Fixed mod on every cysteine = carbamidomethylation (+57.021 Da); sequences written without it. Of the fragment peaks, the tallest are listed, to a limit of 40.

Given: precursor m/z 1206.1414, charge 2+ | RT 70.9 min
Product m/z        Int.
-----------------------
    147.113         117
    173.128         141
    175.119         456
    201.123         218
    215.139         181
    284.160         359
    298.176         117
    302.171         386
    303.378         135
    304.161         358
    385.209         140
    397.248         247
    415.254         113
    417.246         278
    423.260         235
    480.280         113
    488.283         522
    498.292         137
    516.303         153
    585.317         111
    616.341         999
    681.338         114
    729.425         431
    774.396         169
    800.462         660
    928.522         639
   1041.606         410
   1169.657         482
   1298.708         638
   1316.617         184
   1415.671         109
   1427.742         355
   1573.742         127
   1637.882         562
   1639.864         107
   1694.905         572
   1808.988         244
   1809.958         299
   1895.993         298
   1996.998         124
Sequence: SITLTSNGPLEEQLQAIQALER - 99%
Molecular formula: C103H175N29O37 | Calculated mass: 2410.2704 Da | Precursor error: -0.9 ppm | Intensity explained: 82% | Bonds covered: 18 of 21
Identified fragments:
616.341 → y5
800.462 → y7
928.522 → y8
1298.708 → y11
1694.905 → y15
1637.882 → y14
488.283 → y4
1169.657 → y10
175.119 → y1
729.425 → y6
1041.606 → y9
302.171 → b3
284.160 → b3-H2O
304.161 → y2
1427.742 → y12
1895.993 → y17
417.246 → y3
397.248 → b4-H2O
201.123 → b2
215.139 → int(IT)
774.396 → b8
516.303 → b5
173.128 → a2
498.292 → b5-H2O
415.254 → b4
585.317 → b6-H2O

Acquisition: enzyme=trypsin. Method used for fragmentation: HCD.